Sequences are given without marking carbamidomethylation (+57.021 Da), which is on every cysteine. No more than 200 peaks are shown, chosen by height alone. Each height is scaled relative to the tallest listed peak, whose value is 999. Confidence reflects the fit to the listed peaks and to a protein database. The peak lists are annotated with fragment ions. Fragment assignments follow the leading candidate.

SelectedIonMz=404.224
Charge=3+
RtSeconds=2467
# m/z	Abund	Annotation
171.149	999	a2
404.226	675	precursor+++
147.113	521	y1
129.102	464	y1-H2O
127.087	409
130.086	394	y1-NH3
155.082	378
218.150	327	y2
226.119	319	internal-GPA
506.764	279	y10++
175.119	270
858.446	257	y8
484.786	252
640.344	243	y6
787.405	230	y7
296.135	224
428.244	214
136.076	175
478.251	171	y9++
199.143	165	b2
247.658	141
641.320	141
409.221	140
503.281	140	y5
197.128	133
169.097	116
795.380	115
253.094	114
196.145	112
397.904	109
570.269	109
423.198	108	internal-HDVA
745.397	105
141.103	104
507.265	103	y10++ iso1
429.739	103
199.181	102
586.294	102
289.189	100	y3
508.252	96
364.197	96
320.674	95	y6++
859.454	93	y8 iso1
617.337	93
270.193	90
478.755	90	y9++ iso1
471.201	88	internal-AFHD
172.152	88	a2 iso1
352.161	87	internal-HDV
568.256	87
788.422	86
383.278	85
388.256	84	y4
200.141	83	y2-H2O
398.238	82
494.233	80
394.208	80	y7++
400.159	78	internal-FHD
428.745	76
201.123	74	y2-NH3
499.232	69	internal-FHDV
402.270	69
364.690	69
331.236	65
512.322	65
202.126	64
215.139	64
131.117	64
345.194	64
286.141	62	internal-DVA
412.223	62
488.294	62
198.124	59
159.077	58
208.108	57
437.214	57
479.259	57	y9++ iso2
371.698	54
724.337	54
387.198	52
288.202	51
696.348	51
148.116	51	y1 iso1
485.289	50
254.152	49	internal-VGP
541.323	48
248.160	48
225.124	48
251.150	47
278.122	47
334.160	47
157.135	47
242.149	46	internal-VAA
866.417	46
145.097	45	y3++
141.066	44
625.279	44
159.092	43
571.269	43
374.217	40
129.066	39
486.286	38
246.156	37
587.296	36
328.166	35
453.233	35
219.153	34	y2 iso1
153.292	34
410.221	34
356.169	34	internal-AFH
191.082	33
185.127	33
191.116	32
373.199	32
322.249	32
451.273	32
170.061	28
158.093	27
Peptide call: VVGPAFHDVAAK, probability 0.99
Mods: none
Elemental formula: C56H87N15O15
Calculated monoisotopic mass: 1209.6506 Da
Matched intensity: 50%
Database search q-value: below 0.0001
Protein's organism: Cupriavidus metallidurans
Probably co-isolated: SAHLIDGNALAK/3 at m/z 403.89, with 159.077: b2; 296.135: b3; 331.236: y3; 402.270: y4; 409.221: b4

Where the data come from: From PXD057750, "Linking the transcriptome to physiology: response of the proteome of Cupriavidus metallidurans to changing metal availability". The sample comes from Cupriavidus metallidurans CH34. Experimental condition: medium: Tris-buffered mineral salt medium with sodium gluconate. The peptides come from proteins digested with trypsin. Spectra were recorded on Orbitrap Exploris 480 using HCD fragmentation.